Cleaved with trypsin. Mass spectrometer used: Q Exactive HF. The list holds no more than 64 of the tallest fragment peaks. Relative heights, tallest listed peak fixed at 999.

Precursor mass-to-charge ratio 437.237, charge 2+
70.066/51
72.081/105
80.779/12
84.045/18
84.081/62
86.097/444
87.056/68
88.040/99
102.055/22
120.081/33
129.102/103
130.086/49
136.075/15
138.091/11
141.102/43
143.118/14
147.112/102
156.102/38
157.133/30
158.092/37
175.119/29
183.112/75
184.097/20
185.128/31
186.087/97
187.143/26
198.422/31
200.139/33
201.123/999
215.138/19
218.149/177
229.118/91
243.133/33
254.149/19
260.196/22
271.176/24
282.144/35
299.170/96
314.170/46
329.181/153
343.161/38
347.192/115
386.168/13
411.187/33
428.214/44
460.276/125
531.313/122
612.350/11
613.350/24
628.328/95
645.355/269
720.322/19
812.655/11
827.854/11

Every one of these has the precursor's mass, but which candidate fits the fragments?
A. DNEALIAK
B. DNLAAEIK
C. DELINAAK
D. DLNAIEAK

D.

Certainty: 99%
Fragment annotation: immonium E-H2O (84.045) | immonium K-NH3 (84.081) | immonium L/I (86.097) | immonium N (87.056) | a1 (88.040) | immonium E (102.055) | y1-H2O (129.102) | y1-NH3 (130.086) | y1 (147.112) | internal AI-CO (157.133) | internal NA-CO (158.092) | internal AI (185.128) | internal NA (186.087) | y2-H2O (200.139) | a2 (201.123) | internal IE-CO (215.138) | y2 (218.149) | b2 (229.118) | internal IE (243.133) | internal LNA (299.170) | internal AIE (314.170) | y3-H2O (329.181) | b3 (343.161) | y3 (347.192) | internal NAIE (428.214) | y4 (460.276) | y5 (531.313) | y6-NH3 (628.328) | y6 (645.355)